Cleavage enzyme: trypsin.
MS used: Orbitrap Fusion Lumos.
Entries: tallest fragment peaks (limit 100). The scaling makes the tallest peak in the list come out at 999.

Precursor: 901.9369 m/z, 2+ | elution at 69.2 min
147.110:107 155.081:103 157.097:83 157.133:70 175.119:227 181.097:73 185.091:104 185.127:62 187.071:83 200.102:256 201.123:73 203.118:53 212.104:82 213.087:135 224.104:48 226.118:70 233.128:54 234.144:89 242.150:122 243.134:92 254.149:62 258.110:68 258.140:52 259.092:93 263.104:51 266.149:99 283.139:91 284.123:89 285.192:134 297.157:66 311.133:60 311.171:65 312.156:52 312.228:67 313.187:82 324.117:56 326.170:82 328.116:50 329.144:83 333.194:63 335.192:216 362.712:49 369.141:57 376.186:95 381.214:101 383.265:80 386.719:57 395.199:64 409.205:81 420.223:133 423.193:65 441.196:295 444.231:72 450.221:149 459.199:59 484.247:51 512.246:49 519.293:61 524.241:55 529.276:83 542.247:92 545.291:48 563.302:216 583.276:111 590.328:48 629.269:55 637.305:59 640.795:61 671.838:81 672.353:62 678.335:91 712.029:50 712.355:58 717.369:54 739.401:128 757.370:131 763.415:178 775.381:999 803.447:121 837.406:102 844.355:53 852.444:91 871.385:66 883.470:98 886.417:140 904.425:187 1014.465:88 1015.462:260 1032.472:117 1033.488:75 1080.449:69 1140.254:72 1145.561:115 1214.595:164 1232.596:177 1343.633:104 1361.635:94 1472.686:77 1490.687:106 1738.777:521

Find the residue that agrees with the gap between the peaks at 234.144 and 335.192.
The step is 101.048; threonine (T) has residue mass 101.048 and matches it.

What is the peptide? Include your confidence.
1. AGAIEESLQEPDLDTSK: 0.99

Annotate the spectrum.
y7 = 775.38, int(PDLD) = 441.20, y9-NH3 = 1015.46, b3 = 200.10, y5 = 563.30, y3 = 335.19, y8 = 904.43, y11 = 1232.60, y11-H2O = 1214.60, y4 = 450.22, y8-H2O = 886.42, a4 = 285.19, y7-H2O = 757.37, int(GAI) = 242.15, y9 = 1032.47, y10 = 1145.56, y1 = 147.11, y13 = 1490.69, y12-H2O = 1343.63, y12 = 1361.64, int(PDLDT) = 542.25, y6 = 678.34, y2 = 234.14, y9-H2O = 1014.47, b4 = 313.19, int(PDL) = 326.17, y13-H2O = 1472.69, y5-H2O = 545.29